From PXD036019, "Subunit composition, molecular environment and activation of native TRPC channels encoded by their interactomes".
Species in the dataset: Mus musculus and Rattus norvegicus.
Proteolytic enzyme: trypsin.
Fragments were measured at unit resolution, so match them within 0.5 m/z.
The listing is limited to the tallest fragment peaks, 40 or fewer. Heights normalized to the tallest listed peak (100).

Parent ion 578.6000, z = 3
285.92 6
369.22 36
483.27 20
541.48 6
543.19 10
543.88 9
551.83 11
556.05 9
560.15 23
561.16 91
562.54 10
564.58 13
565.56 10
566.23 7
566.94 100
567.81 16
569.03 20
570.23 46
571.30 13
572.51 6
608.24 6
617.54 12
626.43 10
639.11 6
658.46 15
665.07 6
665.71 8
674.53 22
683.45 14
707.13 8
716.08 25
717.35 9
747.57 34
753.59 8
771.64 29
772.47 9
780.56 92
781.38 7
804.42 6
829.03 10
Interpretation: SSEDFHLNSFSNPPR
ID confidence: almost certain, 99%
Alternatives: none close
Monoisotopic mass: 1732.7805 Da
Precursor error: -1.3 ppm
Share of listed intensity explained: 39%
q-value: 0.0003
Precursor neutral mass: 1732.778 Da
Residues the ladder does not order: S1-E3, H6-N8, P13-R15
Matched peaks: 780.56: y_13++ or b_14++, 570.23: y_5+, 369.22: y_3+, 716.08: y_12++, 674.53: b_12-H2O++, 483.27: y_4+, 658.46: y_11++, 683.45: b_12++, 571.30: y_5+ iso1, 626.43: b_11++, 717.35: y_6+, 566.23: b_5+, 804.42: y_7+